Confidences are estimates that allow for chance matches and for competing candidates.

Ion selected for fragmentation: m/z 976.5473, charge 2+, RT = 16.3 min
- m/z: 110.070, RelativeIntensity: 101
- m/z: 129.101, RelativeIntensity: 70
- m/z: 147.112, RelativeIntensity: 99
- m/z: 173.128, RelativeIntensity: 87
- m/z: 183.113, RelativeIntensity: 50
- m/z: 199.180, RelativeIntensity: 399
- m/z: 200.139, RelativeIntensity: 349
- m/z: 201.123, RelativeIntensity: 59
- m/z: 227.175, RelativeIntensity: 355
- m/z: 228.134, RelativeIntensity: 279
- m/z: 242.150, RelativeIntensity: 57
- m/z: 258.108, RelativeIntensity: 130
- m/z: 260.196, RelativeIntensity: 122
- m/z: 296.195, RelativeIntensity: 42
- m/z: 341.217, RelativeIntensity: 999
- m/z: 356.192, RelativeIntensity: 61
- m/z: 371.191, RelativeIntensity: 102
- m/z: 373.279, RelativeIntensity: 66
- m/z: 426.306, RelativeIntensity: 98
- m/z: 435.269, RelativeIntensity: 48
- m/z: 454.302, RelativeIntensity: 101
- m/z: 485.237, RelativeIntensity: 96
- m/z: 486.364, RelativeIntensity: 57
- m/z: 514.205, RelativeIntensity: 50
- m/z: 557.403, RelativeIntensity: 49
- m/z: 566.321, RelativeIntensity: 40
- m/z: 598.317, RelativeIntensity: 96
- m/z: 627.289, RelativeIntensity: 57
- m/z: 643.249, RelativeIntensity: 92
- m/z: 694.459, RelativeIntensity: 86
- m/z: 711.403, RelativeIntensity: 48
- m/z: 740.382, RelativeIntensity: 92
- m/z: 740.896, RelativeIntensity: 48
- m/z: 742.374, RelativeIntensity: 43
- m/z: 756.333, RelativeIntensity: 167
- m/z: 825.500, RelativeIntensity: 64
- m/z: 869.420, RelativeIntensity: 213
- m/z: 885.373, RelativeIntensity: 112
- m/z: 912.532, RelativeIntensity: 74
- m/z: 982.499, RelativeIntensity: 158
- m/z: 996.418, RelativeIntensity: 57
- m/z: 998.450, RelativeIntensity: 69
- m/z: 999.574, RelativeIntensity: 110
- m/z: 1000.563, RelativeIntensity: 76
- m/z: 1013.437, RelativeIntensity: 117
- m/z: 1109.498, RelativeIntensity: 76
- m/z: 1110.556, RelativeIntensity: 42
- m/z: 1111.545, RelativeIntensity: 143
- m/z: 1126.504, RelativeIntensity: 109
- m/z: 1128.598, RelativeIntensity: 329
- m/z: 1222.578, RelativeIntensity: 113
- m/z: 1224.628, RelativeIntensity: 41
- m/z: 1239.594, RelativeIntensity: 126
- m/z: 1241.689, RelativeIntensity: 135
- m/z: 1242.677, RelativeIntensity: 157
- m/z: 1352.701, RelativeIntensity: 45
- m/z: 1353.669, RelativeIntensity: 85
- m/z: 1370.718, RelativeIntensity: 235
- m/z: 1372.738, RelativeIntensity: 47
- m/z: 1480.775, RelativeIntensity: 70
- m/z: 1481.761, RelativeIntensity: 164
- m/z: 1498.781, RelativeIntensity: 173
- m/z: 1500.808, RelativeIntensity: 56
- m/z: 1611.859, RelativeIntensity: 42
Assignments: 147.112 (y1), 260.196 (y2), 373.279 (y3), 486.364 (y4), 557.403 (y5), 694.459 (y6), 825.500 (y7), 912.532 (y8), 999.574 (y9), 1128.598 (y10), 1241.689 (y11), 1370.718 (y12), 1498.781 (y13), 1611.859 (y14), 227.175 (b2), 341.217 (b3), 454.302 (b4), 711.403 (b6), 129.101 (y1-H2O), 1480.775 (y13-H2O), 1481.761 (y13-NH3), 740.896 (y13-H2O^2), 1110.556 (b10-NH3), 199.180 (a2), 426.306 (a4), 200.139 (IN-CO internal), 228.134 (IN internal), 242.150 (IQ internal), 258.108 (QE internal), 356.192 (NIQ internal), 371.191 (IQE internal), 435.269 (HALL internal), 485.237 (NIQE internal), 110.070 (immonium H)
Best candidate: IINIQEIESSMHALLLK
Confidence in the match: 99%
Modifications: none
Formula: C87H150N22O26S
Calculated mass: 1951.0812 Da
Mass error: -0.6 ppm
Intensity explained: 66%
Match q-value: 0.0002
Order taken from the database: none

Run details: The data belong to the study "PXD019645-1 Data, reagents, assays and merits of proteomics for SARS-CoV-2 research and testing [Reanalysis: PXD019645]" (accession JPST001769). Digestion protease: trypsin. The data come from Orbitrap Fusion Lumos.